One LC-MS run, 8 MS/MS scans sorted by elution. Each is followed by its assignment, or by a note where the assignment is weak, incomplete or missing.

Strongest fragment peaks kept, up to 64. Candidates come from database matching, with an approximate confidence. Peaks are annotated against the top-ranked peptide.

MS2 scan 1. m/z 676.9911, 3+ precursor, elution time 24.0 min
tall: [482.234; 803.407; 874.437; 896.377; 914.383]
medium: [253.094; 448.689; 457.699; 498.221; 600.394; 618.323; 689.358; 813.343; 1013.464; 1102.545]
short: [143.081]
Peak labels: y6 618.32, y7 689.36, y8 803.41, y9 874.44, b5 482.23, b8 813.34, b9 914.38, b9^2 457.70, b10 1013.46, b9-H2O 896.38, b9-H2O^2 448.69, b10-H2O^2 498.22, int(AA) 143.08
First choice: ATTHATDDTVAAANANANTAK
How sure: 0.90
Matched intensity: 90%

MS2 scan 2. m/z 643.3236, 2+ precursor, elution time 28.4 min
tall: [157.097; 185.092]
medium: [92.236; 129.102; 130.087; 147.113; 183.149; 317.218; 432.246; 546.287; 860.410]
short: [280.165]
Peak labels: y1 147.11, y3 317.22, y4 432.25, y5 546.29, y8 860.41, b2 185.09, y1-H2O 129.10, y1-NH3 130.09, b3-H2O 280.17, a2 157.10
First choice: SPIQNEANN[Deamidated]GLK
How sure: 0.98
Matched intensity: 85%

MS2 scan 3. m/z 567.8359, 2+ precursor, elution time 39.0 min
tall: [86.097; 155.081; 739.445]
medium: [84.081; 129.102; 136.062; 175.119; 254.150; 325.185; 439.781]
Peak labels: y1 175.12, y7 739.45, b2 155.08, b3 254.15, b4 325.19, imm. L/I 86.10
First choice: PGVAAPIIGPSR
How sure: 0.90
Matched intensity: 77%

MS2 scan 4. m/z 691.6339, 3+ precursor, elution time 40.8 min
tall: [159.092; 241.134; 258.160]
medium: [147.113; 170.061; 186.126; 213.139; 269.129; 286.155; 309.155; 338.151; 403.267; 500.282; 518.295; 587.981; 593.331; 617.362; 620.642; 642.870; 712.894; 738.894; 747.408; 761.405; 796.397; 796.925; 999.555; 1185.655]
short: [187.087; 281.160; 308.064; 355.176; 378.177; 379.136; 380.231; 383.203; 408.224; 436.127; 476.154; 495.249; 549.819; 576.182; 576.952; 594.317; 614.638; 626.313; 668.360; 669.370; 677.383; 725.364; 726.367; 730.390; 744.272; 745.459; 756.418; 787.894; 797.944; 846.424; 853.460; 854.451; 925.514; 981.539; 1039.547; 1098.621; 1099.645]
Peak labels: y1 147.11, y4 403.27, y5 518.30, y6 617.36, y7 745.46, b2 286.16, y5-H2O 500.28, y10-H3PO4 999.56, y11-H3PO4 1098.62, y11-H3PO4^2 549.82, y12-H3PO4 1185.66, y12-H3PO4^2 593.33, y13-H3PO4^2 642.87, y14-H3PO4^2 726.37, b3-H3PO4 355.18, a2 258.16, imm. W 159.09
First choice: WVS[Phospho]AS[Phospho]VSVGS[Phospho]QKVDAGKK
How sure: 0.98
Matched intensity: 44%

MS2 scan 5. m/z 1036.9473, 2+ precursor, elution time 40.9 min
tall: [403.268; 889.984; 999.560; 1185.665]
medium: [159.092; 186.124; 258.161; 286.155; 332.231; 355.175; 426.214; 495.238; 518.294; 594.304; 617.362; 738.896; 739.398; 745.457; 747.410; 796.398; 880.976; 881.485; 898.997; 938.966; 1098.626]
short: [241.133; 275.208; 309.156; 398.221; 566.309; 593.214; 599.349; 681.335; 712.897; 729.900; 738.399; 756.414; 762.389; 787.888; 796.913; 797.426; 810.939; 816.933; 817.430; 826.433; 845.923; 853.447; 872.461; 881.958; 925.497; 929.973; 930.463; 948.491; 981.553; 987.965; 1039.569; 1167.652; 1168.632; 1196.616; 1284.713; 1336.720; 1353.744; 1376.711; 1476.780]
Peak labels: y2 275.21, y3 332.23, y4 403.27, y5 518.29, y6 617.36, y7 745.46, y11 1196.62, b2 286.16, y6-H2O 599.35, y10-H3PO4 999.56, y11-H3PO4 1098.63, y12-H3PO4 1185.67, b3-H3PO4 355.18, b4-H3PO4 426.21, b5-H3PO4 593.21, a2 258.16, parent-H3PO4^2 987.97, int(GK) 186.12, imm. W 159.09
First choice: WVS[Phospho]AS[Phospho]VSVGS[Phospho]QKVDAGKK
How sure: 0.95
Matched intensity: 42%

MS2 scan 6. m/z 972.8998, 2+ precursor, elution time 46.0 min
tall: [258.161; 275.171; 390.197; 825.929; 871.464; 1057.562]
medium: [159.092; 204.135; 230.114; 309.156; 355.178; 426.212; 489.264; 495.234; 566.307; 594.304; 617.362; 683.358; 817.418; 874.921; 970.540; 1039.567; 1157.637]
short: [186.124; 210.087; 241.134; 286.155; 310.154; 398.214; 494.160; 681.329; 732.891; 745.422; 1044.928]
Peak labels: y2 204.14, y3 275.17, y4 390.20, y5 489.26, y6 617.36, y7 745.42, b2 286.16, y2-H2O 186.12, y9-H3PO4 871.46, y10-H3PO4 970.54, y11-H3PO4 1057.56, b3-H3PO4 355.18, b4-H3PO4 426.21, a2 258.16, imm. W 159.09
First choice: WVS[Phospho]AS[Phospho]VSVGS[Phospho]QKVDAGK
How sure: 0.95
Matched intensity: 58%

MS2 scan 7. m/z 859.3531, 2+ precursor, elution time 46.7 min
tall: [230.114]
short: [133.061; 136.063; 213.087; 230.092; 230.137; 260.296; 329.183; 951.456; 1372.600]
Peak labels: y2 230.11, y3 329.18, y2-NH3 213.09
First choice: MMFATPC[Carbamidomethyl]EEYEVNP
How sure: 0.60
Alternatives: none of these (confidence 0.40)

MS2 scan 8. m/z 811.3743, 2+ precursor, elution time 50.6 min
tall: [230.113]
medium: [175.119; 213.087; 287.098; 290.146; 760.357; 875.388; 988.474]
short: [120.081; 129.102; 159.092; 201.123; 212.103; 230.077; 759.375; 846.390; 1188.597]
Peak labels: y1 175.12, y2 290.15, y7 760.36, y8 875.39, y9 988.47, y11 1188.60, b2 230.08, b3 287.10, int(TV) 201.12, imm. F 120.08
First choice: DNGFTVLDAGQVN[Deamidated]DR
How sure: 0.98
Matched intensity: 57%
Protein match: Agmatinase (speB, A6TDU9)

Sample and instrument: Origin (species): Klebsiella pneumoniae. Bacterial proteins digested, phosphopeptides enriched, analysed by LC-MS/MS on a TripleTOF 5600. Conditions of this sample: extract: phosphopeptide enrichment. Proteins were proteolysed with trypsin. Acquired on TripleTOF 5600.